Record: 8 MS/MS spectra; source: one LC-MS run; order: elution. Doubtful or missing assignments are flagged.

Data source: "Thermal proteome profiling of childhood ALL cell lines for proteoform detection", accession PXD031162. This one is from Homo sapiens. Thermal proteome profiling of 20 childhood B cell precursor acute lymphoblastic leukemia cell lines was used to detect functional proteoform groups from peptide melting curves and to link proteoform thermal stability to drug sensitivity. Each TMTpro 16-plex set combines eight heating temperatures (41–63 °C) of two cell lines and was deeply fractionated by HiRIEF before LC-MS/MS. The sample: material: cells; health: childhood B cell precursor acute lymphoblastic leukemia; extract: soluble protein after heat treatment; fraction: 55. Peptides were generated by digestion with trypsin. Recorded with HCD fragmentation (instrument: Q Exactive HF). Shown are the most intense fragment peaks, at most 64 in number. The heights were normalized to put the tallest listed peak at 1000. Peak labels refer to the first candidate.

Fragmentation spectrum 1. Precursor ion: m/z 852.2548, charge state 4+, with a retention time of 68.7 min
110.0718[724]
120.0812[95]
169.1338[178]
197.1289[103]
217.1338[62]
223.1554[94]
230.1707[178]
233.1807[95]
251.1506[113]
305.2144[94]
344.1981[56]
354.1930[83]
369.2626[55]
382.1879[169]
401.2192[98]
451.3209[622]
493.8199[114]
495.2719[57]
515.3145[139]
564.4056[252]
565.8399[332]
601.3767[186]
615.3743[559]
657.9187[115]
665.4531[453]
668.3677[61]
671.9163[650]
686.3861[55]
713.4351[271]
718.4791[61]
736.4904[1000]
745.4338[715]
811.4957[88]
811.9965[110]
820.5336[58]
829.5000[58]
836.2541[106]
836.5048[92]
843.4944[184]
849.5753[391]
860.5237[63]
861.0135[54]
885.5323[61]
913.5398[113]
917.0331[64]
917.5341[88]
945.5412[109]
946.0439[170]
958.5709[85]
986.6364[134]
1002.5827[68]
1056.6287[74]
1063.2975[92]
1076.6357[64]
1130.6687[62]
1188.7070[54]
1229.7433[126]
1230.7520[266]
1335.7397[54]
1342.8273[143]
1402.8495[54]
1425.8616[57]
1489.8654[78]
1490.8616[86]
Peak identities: H immonium (110.0718), F immonium (120.0812), int PV-CO (169.1338), int PV (197.1289), int HI-CO (223.1554), int HI (251.1506), tag ion (305.2144), int PVF (344.1981), b1++ (369.2626), int PFH (382.1879), int PVFG (401.2192), y1 (451.3209), y6++ (493.8199), int PFHI (495.2719), b3++ (515.3145), y2 (564.4056), b4++ (565.8399), b5++ (615.3743), y3 (665.4531), b6++ (671.9163), y4-H2O (718.4791), y4 (736.4904), b7++ (745.4338), b9++ (843.4944), y5 (849.5753), b10++ (917.0331), b10++ isotope (917.5341), b11++ (945.5412), b11++ isotope (946.0439), y15++ (958.5709), y6 (986.6364), b4 (1130.6687), b5 (1229.7433), y8 (1230.7520), b6 (1342.8273), y10 (1402.8495), b7-CH4SO (1425.8616), b7 (1489.8654), b7 isotope (1490.8616)
Hits: {"(tmtpro)-K(tmtpro)YETVIM(ox)PVFGIATPFHIATIK(tmtpro) with an M+1 precursor": "99%"}
Elemental formula: C143[13C]21H261N29[15N]6O39S | Protein's organism: Homo sapiens

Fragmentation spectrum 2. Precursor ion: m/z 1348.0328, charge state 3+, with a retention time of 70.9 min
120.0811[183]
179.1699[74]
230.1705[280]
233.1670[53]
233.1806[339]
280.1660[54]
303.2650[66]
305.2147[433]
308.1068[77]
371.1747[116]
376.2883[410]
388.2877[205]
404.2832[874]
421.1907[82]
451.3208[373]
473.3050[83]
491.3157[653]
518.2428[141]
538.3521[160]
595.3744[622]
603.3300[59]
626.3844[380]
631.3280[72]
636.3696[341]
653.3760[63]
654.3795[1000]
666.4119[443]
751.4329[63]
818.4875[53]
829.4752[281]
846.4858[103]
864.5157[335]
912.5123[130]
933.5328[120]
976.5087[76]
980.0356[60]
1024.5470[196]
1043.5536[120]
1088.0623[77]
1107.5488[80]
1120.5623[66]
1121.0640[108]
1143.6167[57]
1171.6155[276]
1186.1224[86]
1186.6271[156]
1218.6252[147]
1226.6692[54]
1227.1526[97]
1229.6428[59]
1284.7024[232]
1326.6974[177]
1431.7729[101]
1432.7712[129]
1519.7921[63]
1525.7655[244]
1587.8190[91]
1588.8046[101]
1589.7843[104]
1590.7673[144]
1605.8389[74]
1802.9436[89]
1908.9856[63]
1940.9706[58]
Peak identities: F immonium (120.0811), tag ion (305.2147), int C(cam)F (308.1068), int PLC(cam) (371.1747), a1 (376.2883), b1 (404.2832), int LC(cam)F (421.1907), y1 (451.3208), b2-H2O (473.3050), b2 (491.3157), int PLC(cam)F (518.2428), y2 (538.3521), y3 (595.3744), a3 (626.3844), int PLC(cam)FI (631.3280), b3-H2O (636.3696), b3 (654.3795), y4 (666.4119), b4 (751.4329), y5 (829.4752), int PVGC(cam)K(tmtpro) (846.4858), b5 (864.5157), y6-CH4SO (912.5123), y6 (976.5087), b6 (1024.5470), y7-CH4SO (1043.5536), y7 (1107.5488), a7 (1143.6167), b7 (1171.6155), b8 (1284.7024), b9 (1431.7729), b9 isotope (1432.7712), y11-CH4SO (1525.7655), b11-H2O (1587.8190), b11 (1605.8389)
Hits: {"(tmtpro)-VSYPLC(cam)FIFSSPVGC(cam)K(tmtpro)PEQQMM(ox)YAGSK(tmtpro) with an M+2 precursor": "45%", "(tmtpro)-VSYPLC(cam)FIFSSPVGC(cam)K(tmtpro)PEQQ(deam)MM(ox)YAGSK(tmtpro) with an M+1 precursor": "25%", "(tmtpro)-VSYPLC(cam)FIFSSPVGC(cam)K(tmtpro)PEQ(deam)QMM(ox)YAGSK(tmtpro) with an M+1 precursor": "25%"}
The 1 Da shift has two readings: isotope or deamidation.

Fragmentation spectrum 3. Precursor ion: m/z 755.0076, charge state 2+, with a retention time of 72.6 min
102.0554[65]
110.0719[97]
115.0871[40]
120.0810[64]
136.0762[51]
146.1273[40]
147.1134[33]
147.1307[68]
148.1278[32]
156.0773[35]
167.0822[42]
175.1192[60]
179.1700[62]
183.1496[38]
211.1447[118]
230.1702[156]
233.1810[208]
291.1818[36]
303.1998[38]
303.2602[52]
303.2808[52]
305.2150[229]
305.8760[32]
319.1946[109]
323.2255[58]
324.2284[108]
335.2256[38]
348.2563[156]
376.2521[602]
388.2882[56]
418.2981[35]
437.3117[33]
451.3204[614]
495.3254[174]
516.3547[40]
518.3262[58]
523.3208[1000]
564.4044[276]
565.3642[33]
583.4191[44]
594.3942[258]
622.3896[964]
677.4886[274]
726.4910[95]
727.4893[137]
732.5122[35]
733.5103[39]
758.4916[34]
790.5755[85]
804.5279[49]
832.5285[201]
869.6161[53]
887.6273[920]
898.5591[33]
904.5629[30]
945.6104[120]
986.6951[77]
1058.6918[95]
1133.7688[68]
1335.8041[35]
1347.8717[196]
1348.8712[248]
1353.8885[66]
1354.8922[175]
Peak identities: F immonium (120.0810), int PL-CO (183.1496), int PL (211.1447), tag ion (305.2150), int PLL (324.2284), a1 (348.2563), b1 (376.2521), int PLLL (437.3117), y1 (451.3204), a2 (495.3254), b2 (523.3208), y2 (564.4044), a3 (594.3942), b3 (622.3896), y3 (677.4886), y4 (790.5755), a5 (804.5279), b5 (832.5285), y5 (887.6273), b6 (945.6104), y6 (986.6951), b7 (1058.6918), y7 (1133.7688)
Hits: {"(tmtpro)-AFVPLLLK(tmtpro)": "99%"}
Elemental formula: C62[13C]14H127N11[15N]4O15 | Protein's organism: Homo sapiens | Termini: one end was not made by the enzyme

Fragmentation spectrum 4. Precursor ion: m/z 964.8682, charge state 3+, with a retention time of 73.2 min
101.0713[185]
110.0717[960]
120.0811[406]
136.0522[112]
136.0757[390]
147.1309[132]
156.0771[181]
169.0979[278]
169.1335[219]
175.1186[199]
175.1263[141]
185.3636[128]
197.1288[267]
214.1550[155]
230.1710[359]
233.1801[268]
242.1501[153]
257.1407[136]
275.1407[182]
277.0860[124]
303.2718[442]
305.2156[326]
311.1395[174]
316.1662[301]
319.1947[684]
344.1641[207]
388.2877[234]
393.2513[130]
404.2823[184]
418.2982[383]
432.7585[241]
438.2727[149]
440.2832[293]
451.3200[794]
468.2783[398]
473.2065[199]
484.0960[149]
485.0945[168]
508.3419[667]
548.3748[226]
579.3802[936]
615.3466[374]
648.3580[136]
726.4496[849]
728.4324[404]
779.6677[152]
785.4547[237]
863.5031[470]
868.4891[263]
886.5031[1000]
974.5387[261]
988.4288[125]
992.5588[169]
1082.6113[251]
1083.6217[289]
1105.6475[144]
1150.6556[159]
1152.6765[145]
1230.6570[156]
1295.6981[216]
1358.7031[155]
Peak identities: Q immonium (101.0713), H immonium (110.0717), F immonium (120.0811), Y immonium (136.0757), int PA (169.0979), int PV-CO (169.1335), int PV (197.1288), int IQ-CO (214.1550), int IQ (242.1501), int M(ox)E (277.0860), tag ion (305.2156), int PAF (316.1662), int PVM(ox) (344.1641), a1 (440.2832), y1 (451.3200), b1 (468.2783), int PVM(ox)E (473.2065), y2 (508.3419), y3 (579.3802), b2 (615.3466), y4 (726.4496), b3 (728.4324), b4 (785.4547), y5 (863.5031), b5-H2O (868.4891), b5 (886.5031), y6-NH3 (974.5387), b9 (1358.7031)
Hits: {"(tmtpro)-YFLGTPVM(ox)EPAFIIQHFAGK(tmtpro) with an M+2 precursor": "75%", "(tmtpro)-YFLGTPVM(ox)EPAFIIQ(deam)HFAGK(tmtpro) with an M+1 precursor": "25%"}
The 1 Da shift has two readings: isotope or deamidation.
Protein's organism: Homo sapiens

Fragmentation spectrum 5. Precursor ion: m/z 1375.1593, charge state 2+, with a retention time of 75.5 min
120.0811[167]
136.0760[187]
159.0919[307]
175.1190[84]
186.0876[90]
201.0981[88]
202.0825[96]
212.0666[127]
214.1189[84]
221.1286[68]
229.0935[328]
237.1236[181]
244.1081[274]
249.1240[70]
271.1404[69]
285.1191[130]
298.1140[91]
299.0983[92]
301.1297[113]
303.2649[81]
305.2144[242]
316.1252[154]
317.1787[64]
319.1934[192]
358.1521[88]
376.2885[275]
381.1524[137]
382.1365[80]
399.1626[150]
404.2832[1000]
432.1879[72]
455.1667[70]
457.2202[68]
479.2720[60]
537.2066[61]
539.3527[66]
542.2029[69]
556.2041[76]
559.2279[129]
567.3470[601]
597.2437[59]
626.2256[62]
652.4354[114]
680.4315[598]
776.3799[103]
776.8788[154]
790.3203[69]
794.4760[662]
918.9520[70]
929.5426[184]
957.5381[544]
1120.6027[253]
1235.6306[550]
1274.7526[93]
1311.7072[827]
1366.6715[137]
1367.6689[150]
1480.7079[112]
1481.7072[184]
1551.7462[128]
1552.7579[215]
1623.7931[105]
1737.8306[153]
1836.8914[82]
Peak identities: F immonium (120.0811), Y immonium (136.0760), W immonium (159.0919), int NA (186.0876), int NN-CO (201.0981), int NS (202.0825), int NV (214.1189), int TF-CO (221.1286), int NN (229.0935), y2 (237.1236), int TF (249.1240), int NVG (271.1404), int NNS-H2O (298.1140), tag ion (305.2144), int NNS (316.1252), a1 (376.2885), b1 (404.2832), a2 (539.3527), int NYYD (556.2041), b2 (567.3470), a3 (652.4354), b3 (680.4315), b4 (794.4760), a5 (929.5426), b5 (957.5381), b6 (1120.6027), b7 (1235.6306), b8 (1366.6715), b8 isotope (1367.6689), b9 (1480.7079), b9 isotope (1481.7072), b10 (1551.7462), b10 isotope (1552.7579)
Hits: {"(tmtpro)-VYINYYDMNAANVGW(ox)NNSTFA with an M+2 precursor": "75%", "another sequence or form": "25%"}

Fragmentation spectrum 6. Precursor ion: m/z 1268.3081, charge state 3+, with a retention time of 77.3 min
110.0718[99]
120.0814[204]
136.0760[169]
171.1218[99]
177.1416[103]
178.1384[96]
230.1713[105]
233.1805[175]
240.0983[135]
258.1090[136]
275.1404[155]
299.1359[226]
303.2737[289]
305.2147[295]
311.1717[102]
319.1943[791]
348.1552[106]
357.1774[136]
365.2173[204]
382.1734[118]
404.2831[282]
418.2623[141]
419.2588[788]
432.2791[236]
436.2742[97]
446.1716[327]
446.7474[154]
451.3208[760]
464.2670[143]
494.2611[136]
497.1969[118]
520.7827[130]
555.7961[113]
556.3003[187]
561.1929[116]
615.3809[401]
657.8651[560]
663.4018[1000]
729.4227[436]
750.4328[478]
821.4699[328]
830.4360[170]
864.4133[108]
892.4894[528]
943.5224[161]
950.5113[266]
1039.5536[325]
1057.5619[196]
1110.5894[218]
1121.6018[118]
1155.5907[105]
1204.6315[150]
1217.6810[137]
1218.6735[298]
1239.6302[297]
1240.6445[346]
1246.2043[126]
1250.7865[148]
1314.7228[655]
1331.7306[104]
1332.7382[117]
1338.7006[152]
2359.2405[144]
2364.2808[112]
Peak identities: F immonium (120.0814), Y immonium (136.0760), int EQ-H2O (240.0983), int EQ (258.1090), int PSN (299.1359), tag ion (305.2147), int PVN (311.1717), int FAE (348.1552), int VEQ (357.1774), int PPGI (365.2173), int YFA (382.1734), b1 (419.2588), int PSNM(ox) (446.1716), y1 (451.3208), int PPGIE (494.2611), b3 (615.3809), y10++ (657.8651), y3 (663.4018), b4 (729.4227), y4 (750.4328), y5 (821.4699), b5 (892.4894), y6 (950.5113), b6 (1039.5536), b7 (1110.5894), y9 (1217.6810), b8 (1239.6302), y10 (1314.7228), b9 (1338.7006)
Hits: {"(tmtpro)-NPVNYFAEVEQIAFDPSNM(ox)PPGIEASPDK(tmtpro) with an M+2 precursor": "95%"}
Elemental formula: C158[13C]14H260N36[15N]4O54S | Protein's organism: Homo sapiens

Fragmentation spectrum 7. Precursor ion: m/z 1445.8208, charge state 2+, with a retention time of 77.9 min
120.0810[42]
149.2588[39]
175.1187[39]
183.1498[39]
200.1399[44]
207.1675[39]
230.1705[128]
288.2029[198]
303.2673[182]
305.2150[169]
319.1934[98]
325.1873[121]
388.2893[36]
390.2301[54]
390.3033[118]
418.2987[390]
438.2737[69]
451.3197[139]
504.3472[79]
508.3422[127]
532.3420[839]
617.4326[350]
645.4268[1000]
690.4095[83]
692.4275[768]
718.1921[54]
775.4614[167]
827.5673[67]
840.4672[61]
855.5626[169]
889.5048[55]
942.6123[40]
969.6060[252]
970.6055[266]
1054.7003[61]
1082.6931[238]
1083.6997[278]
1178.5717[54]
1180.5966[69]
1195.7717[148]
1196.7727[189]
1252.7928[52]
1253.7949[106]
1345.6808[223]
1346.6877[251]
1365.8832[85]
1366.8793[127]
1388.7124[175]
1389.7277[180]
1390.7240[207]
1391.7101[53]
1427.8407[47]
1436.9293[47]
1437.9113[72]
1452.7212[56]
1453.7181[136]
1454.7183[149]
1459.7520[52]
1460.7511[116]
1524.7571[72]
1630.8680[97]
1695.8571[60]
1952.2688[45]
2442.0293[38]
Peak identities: tag ion (305.2150), int NLP (325.1873), a1 (390.3033), b1 (418.2987), int NLPI (438.2737), y1 (451.3197), a2 (504.3472), y2 (508.3422), b2 (532.3420), a3 (617.4326), b3 (645.4268), y4 (692.4275), y5-CH4SO (775.4614), a5 (827.5673), b5 (855.5626), y6-CH4SO (889.5048), b6 (969.6060), b6 isotope (970.6055), a7 (1054.7003), b7 (1082.6931), b7 isotope (1083.6997), b8 (1195.7717), b8 isotope (1196.7727), b9 (1252.7928), b9 isotope (1253.7949), b10 (1365.8832), b10 isotope (1366.8793), y10-CH4SO (1388.7124), y10-CH4SO isotope (1389.7277), y10-CH4SO 2nd isotope (1390.7240), b11 (1436.9293), y10 (1452.7212), y10 isotope (1453.7181), y10 2nd isotope (1454.7183), y11-CH4SO (1459.7520), y11-CH4SO isotope (1460.7511)
Hits: {"(tmtpro)-LNLPINIIGLAPLC(cam)ENM(ox)PSGK(tmtpro) with an M+2 precursor": "95%"}
Elemental formula: C116[13C]14H220N28[15N]4O36S2 | Protein's organism: Homo sapiens

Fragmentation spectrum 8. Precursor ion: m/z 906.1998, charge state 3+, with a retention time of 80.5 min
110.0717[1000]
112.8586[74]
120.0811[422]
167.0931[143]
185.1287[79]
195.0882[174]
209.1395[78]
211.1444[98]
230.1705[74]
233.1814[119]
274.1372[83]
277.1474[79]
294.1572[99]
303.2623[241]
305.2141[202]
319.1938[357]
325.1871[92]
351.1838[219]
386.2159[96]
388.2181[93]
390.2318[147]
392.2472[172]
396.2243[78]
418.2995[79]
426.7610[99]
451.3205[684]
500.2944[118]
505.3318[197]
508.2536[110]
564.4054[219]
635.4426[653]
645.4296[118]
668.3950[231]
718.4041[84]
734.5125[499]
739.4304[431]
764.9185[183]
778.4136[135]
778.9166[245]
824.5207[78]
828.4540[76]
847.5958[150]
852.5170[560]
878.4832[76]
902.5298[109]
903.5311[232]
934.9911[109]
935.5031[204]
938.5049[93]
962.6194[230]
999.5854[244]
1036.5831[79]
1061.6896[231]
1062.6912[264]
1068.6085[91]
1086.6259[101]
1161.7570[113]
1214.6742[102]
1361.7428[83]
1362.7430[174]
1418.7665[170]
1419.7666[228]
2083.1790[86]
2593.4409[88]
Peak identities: H immonium (110.0717), F immonium (120.0811), int GH-CO (167.0931), int AL (185.1287), int GH (195.0882), int GHV (294.1572), tag ion (305.2141), b1 (392.2472), y1 (451.3205), b2 (505.3318), y2 (564.4054), y3 (635.4426), b3 (668.3950), y4 (734.5125), b4 (739.4304), b11++ (778.4136), b11++ isotope (778.9166), a5 (824.5207), y5 (847.5958), b5 (852.5170), b14++ (934.9911), y6 (962.6194), b6 (999.5854), y7 (1061.6896), y7 isotope (1062.6912), b7-H2O (1068.6085), b7 (1086.6259), b8 (1214.6742), b9 (1361.7428), b9 isotope (1362.7430), b10 (1418.7665), b10 isotope (1419.7666)
Hits: {"(tmtpro)-SLYALFSQFGHVVDIVALK(tmtpro) with an M+1 precursor": "99%"}
Elemental formula: C117[13C]14H205N25[15N]4O32 | Protein's organism: Homo sapiens